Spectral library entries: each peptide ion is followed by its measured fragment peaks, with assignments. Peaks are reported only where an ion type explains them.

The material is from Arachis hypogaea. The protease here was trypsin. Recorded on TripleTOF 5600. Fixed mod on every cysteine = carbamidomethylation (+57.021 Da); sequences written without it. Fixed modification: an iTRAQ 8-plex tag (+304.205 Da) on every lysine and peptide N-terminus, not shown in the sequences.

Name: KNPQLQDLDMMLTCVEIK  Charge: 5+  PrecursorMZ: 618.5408
451.317 = 1.00 (y1+)
530.313 = 0.11 (b4-NH3++)
538.834 = 0.39 (b4++)
564.403 = 0.24 (y2+)
595.371 = 0.12 (b5++)
693.452 = 0.24 (y3+)
737.507 = 0.15 (b1+)
792.519 = 0.08 (y4+)
822.458 = 0.13 (b9-NH3++)
851.543 = 0.63 (b2+)
896.498 = 0.21 (b10++)
1053.596 = 0.11 (y6+)
1432.816 = 0.33 (b7+)
1545.920 = 0.10 (b8+)
1660.930 = 0.65 (b9+)
Assignment confidence: secure, 99%